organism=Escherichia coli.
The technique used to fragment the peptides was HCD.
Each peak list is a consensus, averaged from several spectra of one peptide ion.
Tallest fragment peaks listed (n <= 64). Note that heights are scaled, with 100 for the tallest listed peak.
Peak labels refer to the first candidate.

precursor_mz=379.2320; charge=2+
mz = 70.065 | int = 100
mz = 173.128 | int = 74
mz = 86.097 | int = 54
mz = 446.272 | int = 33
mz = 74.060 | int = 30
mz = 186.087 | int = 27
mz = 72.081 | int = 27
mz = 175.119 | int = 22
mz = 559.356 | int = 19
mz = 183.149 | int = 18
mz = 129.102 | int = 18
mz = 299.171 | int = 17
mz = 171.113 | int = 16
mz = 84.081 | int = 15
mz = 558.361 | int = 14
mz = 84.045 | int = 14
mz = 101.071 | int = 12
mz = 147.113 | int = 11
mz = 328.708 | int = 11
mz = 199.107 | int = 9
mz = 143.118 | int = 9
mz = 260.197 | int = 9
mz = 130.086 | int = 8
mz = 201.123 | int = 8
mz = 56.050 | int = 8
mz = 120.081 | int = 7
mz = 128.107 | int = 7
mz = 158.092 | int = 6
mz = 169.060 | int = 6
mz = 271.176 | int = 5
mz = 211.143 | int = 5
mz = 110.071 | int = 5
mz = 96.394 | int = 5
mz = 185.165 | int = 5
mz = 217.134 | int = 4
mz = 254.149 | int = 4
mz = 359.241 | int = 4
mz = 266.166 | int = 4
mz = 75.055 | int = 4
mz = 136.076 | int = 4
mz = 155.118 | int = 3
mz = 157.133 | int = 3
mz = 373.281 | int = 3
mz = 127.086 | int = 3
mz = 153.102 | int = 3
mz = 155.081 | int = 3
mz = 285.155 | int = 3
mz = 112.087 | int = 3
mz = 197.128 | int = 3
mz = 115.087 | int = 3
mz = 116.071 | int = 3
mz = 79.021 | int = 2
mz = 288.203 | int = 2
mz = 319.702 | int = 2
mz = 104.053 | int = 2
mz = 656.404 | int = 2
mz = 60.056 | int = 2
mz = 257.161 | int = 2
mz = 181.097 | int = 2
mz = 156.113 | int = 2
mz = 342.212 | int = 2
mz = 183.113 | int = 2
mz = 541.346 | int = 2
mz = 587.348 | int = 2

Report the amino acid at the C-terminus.
Arginine (R)

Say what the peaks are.
70.07 (immonium P), 74.06 (a1+), 86.10 (immonium L/I), 112.09 (immonium R-NH3), 158.09 (y1-NH3+), 171.11 (a2+), 173.13 (LS-CO internal), 175.12 (y1+), 181.10 (b2-H2O+), 183.11 (LS-H2O internal), 183.15 (PL-CO internal), 199.11 (b2+), 201.12 (LS internal), 211.14 (PL internal), 271.18 (y2-NH3+), 288.20 (y2+), 319.70 (y6-H2O++), 328.71 (y6++), 342.21 (y3-NH3+), 359.24 (y3+), 446.27 (y4+), 541.35 (y5-H2O+), 559.36 (y5+), 656.40 (y6+)

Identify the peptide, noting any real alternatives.
1) TPLSALR, 0.99

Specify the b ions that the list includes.
b2.

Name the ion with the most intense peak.
At m/z 70.065 the ion is immonium P, which denotes the immonium ion of proline.